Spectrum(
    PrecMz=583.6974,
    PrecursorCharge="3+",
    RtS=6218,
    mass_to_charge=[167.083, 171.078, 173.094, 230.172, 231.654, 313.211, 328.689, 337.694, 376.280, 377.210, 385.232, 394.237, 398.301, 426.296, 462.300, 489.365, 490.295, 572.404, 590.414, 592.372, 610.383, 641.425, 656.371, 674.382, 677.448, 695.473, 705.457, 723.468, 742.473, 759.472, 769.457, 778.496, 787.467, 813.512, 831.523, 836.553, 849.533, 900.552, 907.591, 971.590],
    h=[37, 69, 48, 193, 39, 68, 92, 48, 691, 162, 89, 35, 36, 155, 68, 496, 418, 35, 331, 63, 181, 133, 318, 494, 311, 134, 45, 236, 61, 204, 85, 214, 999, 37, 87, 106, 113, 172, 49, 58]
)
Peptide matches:
- [+229.1629]-M[+15.9949]IPSLLATSTLK[+229.1629] [almost certain]
Formula: C73[13C]8H143N15[15N]2O22S
Error: +10.3 ppm
Matched intensity: 86%
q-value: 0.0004
Source protein: 3-isopropylmalate dehydrogenase (leuB, Q24XT2)
Species: Desulfitobacterium hafniense
Observed mass: 1748.070 Da
Ions assigned: AT internal (173.094) | tag ion (230.172) | y1 (376.280) | b1 (377.210) | b2-CH4SO (426.296) | a2 (462.300) | y2 (489.365) | b2 (490.295) | y3-H2O (572.404) | y3 (590.414) | b4-CH4SO (610.383) | b4-H2O (656.371) | b4 (674.382) | y4 (677.448) | b5-CH4SO (723.468) | a5 (759.472) | b5-H2O (769.457) | y5 (778.496) | b5 (787.467) | y6-H2O (831.523) | b6-CH4SO (836.553) | y6 (849.533) | b6 (900.552) | b7-CH4SO (907.591) | b7 (971.590)

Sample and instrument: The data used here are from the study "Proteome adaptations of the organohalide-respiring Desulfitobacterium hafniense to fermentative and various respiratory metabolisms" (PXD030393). The material is from Desulfitobacterium hafniense DCB-2. The sample: strain: DCB-2; material: cells; extract: OFF-Gel peptide fraction; fraction: 12. Cleavage enzyme: trypsin. The fragmentation method was HCD, and the measurements were made on Orbitrap Fusion Lumos.